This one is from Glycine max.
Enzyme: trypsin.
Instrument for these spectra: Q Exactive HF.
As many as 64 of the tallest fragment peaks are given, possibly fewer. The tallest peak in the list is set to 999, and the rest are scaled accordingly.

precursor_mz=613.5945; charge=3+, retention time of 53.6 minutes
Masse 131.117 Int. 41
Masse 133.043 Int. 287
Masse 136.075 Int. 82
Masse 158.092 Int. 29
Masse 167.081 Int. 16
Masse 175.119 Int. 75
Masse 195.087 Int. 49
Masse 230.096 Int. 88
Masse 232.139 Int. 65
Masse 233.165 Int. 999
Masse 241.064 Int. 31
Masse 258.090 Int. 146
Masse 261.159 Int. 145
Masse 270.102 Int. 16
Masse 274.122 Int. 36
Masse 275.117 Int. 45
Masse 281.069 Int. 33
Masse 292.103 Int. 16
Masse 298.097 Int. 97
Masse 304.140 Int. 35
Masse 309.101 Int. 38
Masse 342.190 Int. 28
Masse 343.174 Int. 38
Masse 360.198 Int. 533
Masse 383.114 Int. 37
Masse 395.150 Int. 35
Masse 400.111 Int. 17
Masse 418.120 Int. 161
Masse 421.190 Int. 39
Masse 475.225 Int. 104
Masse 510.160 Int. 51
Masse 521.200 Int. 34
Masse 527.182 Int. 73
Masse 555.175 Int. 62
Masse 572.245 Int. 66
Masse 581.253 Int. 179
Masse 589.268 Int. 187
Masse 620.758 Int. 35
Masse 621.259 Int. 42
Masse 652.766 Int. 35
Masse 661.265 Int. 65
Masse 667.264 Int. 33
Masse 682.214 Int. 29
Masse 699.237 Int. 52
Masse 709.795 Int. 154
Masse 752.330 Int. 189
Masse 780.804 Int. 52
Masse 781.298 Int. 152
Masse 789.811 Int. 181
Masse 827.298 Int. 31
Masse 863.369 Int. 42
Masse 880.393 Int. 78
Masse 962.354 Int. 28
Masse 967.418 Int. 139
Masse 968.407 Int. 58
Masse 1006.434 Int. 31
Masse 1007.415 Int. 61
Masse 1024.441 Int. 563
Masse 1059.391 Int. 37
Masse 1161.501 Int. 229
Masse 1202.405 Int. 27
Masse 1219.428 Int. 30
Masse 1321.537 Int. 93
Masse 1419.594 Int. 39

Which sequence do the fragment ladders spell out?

The neutral mass is 1837.762 Da for the 3+ precursor at m/z 613.5945.

y ions, from the C-terminus, starting at water plus a proton (19.018):
y1 175.119: +156.101 = R
y2 232.139: +57.020 = G
y3 360.198: +128.059 = Q
y4 475.225: +115.027 = D
y5 589.268: +114.043 = N
y6 752.330: +163.062 = Y
y7 880.393: +128.063 = Q
y8 967.418: +87.025 = S
y9 1024.441: +57.023 = G
y10 1161.501: +137.060 = H
y11 1321.537: +160.036 = C(+57.02)
Last y ion to whole peptide (MH+): 517.23 = a gap, left open

With a proton (1.007) as the starting point, the b ladder from the N-terminus reads:
b2 261.159: +260.152 = tentatively F + L/I, order unknown
b3 421.190: +160.031 = C(+57.02)

Joining the ladders at b 421.190 and y 1321.537: 97.05 = P

So far the sequence reads [gap 260.152]C[Carbamidomethyl]PC[Carbamidomethyl]HGSQYNDQGR, with masses in place of the unread parts.

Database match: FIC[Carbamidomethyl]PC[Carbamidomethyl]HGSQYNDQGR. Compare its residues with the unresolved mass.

260.152: FI, 260.152 by calculation
The peptide's calculated mass is 1837.762 Da.

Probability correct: 99%
Peak identities: 133.043 imm C(cam), 136.075 imm Y, 158.092 y(1)-NH3, 175.119 y(1), 195.087 internal HG, 230.096 internal C[Carbamidomethyl]P-CO, 232.139 y(2), 233.165 a(2), 258.090 internal C[Carbamidomethyl]P, 261.159 b(2), 270.102 internal C[Carbamidomethyl]H-CO, 274.122 internal IC[Carbamidomethyl], 298.097 internal C[Carbamidomethyl]H, 342.190 y(3)-H2O, 343.174 y(3)-NH3, 360.198 y(3), 395.150 internal PC[Carbamidomethyl]H, 418.120 internal C[Carbamidomethyl]PC[Carbamidomethyl], 421.190 b(3), 475.225 y(4), 521.200 internal QYND, 555.175 internal C[Carbamidomethyl]PC[Carbamidomethyl]H, 572.245 y(5)-NH3, 581.253 y(10)²⁺, 589.268 y(5), 661.265 y(11)²⁺, 667.264 internal PC[Carbamidomethyl]HGSQ, 709.795 y(12)²⁺, 752.330 y(6), 780.804 y(13)-H2O²⁺, 781.298 y(13)-NH3²⁺, 789.811 y(13)²⁺, 863.369 y(7)-NH3, 880.393 y(7), 967.418 y(8), 1006.434 y(9)-H2O, 1007.415 y(9)-NH3, 1024.441 y(9), 1161.501 y(10), 1321.537 y(11)